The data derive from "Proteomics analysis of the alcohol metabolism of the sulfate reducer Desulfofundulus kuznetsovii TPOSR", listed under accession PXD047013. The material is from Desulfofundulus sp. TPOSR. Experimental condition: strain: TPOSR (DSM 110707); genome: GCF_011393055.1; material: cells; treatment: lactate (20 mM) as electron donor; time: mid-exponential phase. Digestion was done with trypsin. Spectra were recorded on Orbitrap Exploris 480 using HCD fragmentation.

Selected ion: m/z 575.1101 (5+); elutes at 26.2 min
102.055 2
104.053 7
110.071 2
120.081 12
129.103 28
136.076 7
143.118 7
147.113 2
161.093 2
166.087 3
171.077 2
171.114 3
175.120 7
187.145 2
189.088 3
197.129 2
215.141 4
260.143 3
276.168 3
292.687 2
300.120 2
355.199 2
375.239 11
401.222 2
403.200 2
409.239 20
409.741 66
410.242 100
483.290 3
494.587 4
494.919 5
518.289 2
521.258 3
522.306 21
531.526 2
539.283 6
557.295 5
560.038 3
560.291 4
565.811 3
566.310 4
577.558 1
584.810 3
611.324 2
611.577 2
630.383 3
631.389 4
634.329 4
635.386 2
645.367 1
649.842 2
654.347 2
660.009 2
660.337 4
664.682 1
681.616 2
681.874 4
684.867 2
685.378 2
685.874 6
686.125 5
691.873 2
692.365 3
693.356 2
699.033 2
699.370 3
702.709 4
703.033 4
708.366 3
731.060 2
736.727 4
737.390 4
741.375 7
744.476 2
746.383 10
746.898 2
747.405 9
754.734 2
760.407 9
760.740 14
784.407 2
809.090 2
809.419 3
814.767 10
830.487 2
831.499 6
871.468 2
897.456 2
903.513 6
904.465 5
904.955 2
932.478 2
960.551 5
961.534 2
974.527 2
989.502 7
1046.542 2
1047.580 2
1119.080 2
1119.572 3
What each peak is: 175.120 -> y1 | 276.168 -> y2 | 375.239 -> y3 | 522.306 -> y4 | 635.386 -> y5 | 691.873 -> y11++ | 699.033 -> y17+++ | 736.727 -> y18+++ | 760.407 -> y19+++ | 814.767 -> y20+++ | 871.468 -> y22+++ | 260.143 -> b2 | 708.366 -> b18+++ | 1119.080 -> b19++ | 746.383 -> b19+++ | 102.055 -> Imm-E | 104.053 -> Imm-M | 110.071 -> Imm-H | 120.081 -> Imm-F | 136.076 -> Imm-Y | 699.370 -> y17+++ M+1 | 760.740 -> y19+++ M+1 | 1119.572 -> b19++ M+1
Proposed sequence: MKGLYALDRAEQLHRPQDNIFVTR, 99%
Mods: none | Chemical formula: C126H203N39O36S | Mass error: +5.8 ppm | Intensity explained: 24% | Cleavages seen: 12 of 23 | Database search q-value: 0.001 | Stretches of unproven order: M1-K2, G3-L4, D8-L13, H14-D18